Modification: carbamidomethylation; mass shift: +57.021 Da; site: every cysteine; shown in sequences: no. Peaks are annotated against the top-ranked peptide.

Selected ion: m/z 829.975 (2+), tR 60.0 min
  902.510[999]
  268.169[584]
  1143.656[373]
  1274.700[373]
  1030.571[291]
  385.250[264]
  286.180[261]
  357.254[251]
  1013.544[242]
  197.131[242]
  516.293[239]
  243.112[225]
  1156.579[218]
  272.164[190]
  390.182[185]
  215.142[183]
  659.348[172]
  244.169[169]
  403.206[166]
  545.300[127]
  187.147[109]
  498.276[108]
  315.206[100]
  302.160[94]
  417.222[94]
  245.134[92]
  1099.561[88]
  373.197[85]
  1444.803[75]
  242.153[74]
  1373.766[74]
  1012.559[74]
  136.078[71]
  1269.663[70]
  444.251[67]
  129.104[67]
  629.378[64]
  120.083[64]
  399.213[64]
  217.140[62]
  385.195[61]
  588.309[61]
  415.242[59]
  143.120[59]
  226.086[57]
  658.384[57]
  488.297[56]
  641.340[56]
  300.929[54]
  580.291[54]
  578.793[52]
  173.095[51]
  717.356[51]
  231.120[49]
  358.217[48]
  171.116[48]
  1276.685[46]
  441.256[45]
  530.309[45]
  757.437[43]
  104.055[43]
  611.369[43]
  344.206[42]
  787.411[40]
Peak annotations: 104.055: M immonium, 120.083: F immonium, 129.104: y(1)-H2O, 143.120: internal-AV-CO, 171.116: internal-AV, 173.095: internal-TA, 187.147: a(2), 197.131: b(2)-H2O, 215.142: b(2), 217.140: internal-ML-CO, 231.120: internal-VM, 242.153: internal-LQ, 244.169: y(2), 245.134: internal-ML, 268.169: b(3)-H2O, 272.164: internal-TAV, 286.180: b(3), 302.160: internal-AVM, 315.206: y(3), 344.206: internal-VML, 357.254: a(4), 358.217: internal-PFL, 373.197: internal-MLQ, 385.250: b(4), 403.206: internal-TAVM, 415.242: internal-AVML, 444.251: y(4), 488.297: a(5), 498.276: b(5)-H2O, 516.293: b(5), 545.300: y(5), 588.309: internal-PFLTE, 611.369: b(6)-H2O, 629.378: b(6), 658.384: y(6), 659.348: internal-PFLTEA, 757.437: b(7), 902.510: y(8), 1012.559: y(9)-H2O, 1013.544: y(9)-NH3, 1030.571: y(9), 1143.656: y(10), 1274.700: y(11), 1373.766: y(12), 1444.803: y(13)
Matches:
  ITAVMLQPFLTEAPK [confident]
Molecular formula: C77H127N17O21S
Backbone bonds with an ion: 11 of 14
Species: Brochothrix thermosphacta
Precursor neutral mass: 1657.935 Da
Order not shown by the fragments: I1-T2, P8-F9, P14-K15

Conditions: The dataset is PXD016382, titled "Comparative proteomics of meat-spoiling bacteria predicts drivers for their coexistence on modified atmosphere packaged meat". Cleaved with trypsin. Mass spectrometer: Q Exactive HF-X. Fragmentation method: HCD.